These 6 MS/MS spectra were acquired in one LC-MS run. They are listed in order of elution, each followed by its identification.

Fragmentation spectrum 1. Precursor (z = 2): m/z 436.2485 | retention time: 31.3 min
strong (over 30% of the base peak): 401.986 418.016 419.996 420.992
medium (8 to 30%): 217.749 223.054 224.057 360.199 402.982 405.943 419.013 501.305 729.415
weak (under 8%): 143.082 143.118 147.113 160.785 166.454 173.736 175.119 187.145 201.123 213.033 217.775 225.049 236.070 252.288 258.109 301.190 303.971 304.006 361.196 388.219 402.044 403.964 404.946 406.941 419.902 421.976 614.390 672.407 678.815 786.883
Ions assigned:
147.113 → y1 +K
301.190 → y3 +GP
388.219 → y4 +S
501.305 → y5 +I
614.390 → y6 +I
729.415 → y7 +D
143.082 → b2 +AA
258.109 → b3 +D
Hits:
* AADIISGPK - 90%
Share of listed intensity explained: 12%; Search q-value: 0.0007; Residues whose order the peaks leave open: G7-P8

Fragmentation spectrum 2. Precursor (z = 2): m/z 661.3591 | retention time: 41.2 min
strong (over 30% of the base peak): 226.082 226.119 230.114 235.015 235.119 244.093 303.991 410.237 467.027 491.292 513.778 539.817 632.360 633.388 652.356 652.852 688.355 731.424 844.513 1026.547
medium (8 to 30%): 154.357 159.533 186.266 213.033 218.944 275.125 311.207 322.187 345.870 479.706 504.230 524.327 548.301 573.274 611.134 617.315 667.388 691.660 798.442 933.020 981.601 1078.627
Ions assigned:
632.360 → y6
731.424 → y7 +V
844.513 → y8 +I
491.292 → y9 2+ +H
1078.627 → y10 +P
539.817 → y10 2+
244.093 → b2 +QD
226.082 → b2-H2O
573.274 → b5-H2O
652.356 → prec-H2O 2+
652.852 → prec-NH3 2+
Hits:
* QDPHIVPSISTK - 90%
Share of listed intensity explained: 39%; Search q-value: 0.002; Residues whose order the peaks leave open: Q1-D2, P7-K12

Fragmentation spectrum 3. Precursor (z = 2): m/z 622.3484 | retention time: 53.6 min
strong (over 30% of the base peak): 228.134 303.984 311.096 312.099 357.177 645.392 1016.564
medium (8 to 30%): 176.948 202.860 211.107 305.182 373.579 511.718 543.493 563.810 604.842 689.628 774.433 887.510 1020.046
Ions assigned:
305.182 → y3 +SAK
645.392 → y7
774.433 → y8 +E
887.510 → y9 +L
1016.564 → y10 +E
228.134 → b2 +VQ
357.177 → b3 +E
563.810 → y11-H2O 2+
211.107 → b2-NH3
Hits:
* VQELEGGLISAK - 90%
Share of listed intensity explained: 44%; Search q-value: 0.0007; Residues whose order the peaks leave open: V1-Q2, G6-I9, S10-K12

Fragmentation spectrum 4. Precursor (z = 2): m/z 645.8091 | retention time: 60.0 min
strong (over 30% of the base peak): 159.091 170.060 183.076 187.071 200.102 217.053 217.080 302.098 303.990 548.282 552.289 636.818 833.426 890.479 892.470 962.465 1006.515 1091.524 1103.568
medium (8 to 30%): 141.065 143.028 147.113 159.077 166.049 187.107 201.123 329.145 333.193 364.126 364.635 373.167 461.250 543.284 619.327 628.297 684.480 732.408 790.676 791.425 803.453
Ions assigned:
147.113 → y1 +K
333.193 → y2 +W
461.250 → y4 +GA
548.282 → y5 +S
833.426 → y7 +WV
962.465 → y8 +E
1091.524 → y9 +E
200.102 → b2 +AQ
329.145 → b3 +E
183.076 → b2-NH3
159.091 → Imm-W
Hits:
* AQEEWVSGAWK - 99%
Share of listed intensity explained: 34%; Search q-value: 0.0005; Residues whose order the peaks leave open: A1-Q2, W5-V6, G8-A9

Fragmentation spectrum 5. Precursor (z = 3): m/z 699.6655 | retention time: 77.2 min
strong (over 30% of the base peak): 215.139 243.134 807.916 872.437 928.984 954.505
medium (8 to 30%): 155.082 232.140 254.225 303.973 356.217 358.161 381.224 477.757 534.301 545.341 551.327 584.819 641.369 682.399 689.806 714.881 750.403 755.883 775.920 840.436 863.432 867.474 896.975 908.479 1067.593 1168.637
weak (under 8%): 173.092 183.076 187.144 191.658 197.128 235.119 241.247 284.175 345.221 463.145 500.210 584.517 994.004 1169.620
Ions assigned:
284.175 → y2 +HK
381.224 → y3 +P
551.327 → y5 +GL
908.479 → y8 +EDL
755.883 → y13 2+
534.301 → y5-NH3
183.076 → b2-H2O
173.092 → a2
Hits:
* EAEQEVENM[Oxidation]LEDLGLPHK - 90%
Share of listed intensity explained: 11%; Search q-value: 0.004; Residues whose order the peaks leave open: E1-E5, V6-L10, E11-L13, G14-L15, H17-K18
Likely co-fragmented peptide: IEIEDAM[Oxidation]LTLSGQHSIIGR, 3+, precursor 700.36. Ions: y2 232.140, b2 243.134, b3 356.217, y5 545.341, y6 682.399, y8 867.474, y9 954.505, y10 1067.593, y11 1168.637

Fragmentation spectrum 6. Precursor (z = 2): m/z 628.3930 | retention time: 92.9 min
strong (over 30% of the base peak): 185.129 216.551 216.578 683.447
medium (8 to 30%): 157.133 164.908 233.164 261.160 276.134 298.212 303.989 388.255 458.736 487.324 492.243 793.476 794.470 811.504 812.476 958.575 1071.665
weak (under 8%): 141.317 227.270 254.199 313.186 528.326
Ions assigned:
388.255 → y3 +QLK
487.324 → y4 +V
683.447 → y6 +PV
811.504 → y7 +Q
958.575 → y8 +F
1071.665 → y9 +L
185.129 → b2 +AL
298.212 → b3 +L
794.470 → y7-NH3
157.133 → a2
233.164 → internal LF-CO
261.160 → internal LF
276.134 → internal FQ
Hits:
* ALLFQPVVQLK - 99%
Share of listed intensity explained: 63%; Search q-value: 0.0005; Residues whose order the peaks leave open: A1-L2, P6-V7, Q9-K11

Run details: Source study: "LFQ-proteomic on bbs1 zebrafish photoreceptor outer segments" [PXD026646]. Organism(s): Danio rerio. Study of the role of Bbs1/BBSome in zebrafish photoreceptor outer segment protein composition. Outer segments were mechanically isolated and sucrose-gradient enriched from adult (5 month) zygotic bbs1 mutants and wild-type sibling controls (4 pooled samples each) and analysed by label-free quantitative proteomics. Conditions of this sample: material: photoreceptor outer segments (retina); genotype: wild type sibling; time: adult, 5 months; extract: sucrose gradient enriched outer segments. Digested with trypsin. Instrument used: Q Exactive HF. Fragmentation used: HCD.